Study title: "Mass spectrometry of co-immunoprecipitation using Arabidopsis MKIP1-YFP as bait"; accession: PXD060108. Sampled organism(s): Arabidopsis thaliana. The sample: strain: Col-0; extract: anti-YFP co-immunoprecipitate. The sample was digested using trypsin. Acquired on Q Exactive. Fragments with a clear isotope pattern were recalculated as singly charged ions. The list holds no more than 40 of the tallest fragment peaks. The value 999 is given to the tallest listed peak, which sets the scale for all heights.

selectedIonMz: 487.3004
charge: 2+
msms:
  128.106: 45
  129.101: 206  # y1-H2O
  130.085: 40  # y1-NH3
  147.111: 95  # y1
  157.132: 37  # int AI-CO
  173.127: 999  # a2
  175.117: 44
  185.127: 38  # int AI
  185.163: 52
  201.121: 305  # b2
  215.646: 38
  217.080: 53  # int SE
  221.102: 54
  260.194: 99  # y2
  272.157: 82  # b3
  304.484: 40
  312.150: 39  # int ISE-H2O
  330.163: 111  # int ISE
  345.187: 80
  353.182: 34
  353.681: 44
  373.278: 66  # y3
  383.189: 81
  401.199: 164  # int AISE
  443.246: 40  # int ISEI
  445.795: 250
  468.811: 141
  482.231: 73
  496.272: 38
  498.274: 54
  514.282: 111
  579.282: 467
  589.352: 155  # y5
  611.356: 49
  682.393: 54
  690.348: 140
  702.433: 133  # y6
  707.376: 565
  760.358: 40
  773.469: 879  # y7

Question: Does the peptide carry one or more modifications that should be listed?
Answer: Modifications to report: none.

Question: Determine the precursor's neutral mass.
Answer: 972.586 Da [(m/z − 1.00728) × 2].

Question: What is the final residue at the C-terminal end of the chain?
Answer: Lysine, K.

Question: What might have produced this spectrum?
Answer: {"TVAISEILK": 0.99}

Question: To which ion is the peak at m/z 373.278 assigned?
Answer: The m/z 373.278 peak is y3, meaning the last 3 residues (ILK), charge 1+.

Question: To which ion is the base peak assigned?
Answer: Assignment for m/z 173.127: a2, i.e. the first 2 residues (TV), charge 1+, minus CO.

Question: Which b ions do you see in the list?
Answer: b2 and b3.

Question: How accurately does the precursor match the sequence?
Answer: The error is +0.7 ppm relative to the theoretical m/z of 487.3001.